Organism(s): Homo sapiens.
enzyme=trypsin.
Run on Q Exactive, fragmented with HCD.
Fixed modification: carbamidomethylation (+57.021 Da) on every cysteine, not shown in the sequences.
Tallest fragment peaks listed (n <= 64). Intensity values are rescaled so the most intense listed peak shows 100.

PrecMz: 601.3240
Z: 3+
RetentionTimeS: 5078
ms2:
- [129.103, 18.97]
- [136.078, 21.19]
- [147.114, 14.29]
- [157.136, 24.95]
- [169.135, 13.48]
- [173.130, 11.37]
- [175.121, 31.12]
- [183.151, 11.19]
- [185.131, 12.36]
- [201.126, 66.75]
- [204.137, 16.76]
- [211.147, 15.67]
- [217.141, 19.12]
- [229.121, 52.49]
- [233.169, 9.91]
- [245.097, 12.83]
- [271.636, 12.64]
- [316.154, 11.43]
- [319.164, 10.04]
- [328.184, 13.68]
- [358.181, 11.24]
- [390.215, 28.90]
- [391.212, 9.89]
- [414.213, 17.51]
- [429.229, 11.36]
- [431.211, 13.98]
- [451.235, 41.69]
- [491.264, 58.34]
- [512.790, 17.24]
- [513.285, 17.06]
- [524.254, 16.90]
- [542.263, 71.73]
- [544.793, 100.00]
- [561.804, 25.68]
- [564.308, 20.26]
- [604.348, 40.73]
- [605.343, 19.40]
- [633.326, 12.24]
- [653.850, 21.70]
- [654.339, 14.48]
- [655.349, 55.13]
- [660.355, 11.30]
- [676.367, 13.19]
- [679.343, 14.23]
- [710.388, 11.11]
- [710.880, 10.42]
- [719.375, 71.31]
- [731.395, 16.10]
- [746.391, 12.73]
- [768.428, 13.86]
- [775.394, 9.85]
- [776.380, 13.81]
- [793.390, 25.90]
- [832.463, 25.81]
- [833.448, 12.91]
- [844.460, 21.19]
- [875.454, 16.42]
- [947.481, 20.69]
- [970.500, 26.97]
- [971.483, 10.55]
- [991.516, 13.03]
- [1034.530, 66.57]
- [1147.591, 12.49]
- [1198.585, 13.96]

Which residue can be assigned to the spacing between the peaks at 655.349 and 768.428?
They sit 113.079 apart, and that matches leucine or isoleucine (L/I) (residue mass 113.084).

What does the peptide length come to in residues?
Residues: 17.

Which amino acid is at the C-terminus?
Arginine, symbol R.

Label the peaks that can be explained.
175.121 y1 +R, 390.215 y3 +SQ, 491.264 y4 +T, 604.348 y5 +L, 719.375 y6 +D, 832.463 y7 +L, 947.481 y8 +D, 1034.530 y9 +S, 542.263 b6, 655.349 b7 +I, 768.428 b8 +L, 970.500 b10 +SD, 524.254 b6-H2O, 316.154 int(LSD)

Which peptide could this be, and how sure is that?
PGSTAQILSDLDLTSQR
Confidence in the match: confident

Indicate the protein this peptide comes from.
Plexin-B2 (PLXNB2, O15031), residues 1519 to 1535.

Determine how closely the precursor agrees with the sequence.
m/z calculated: 601.3145. Resulting error: +15.8 ppm.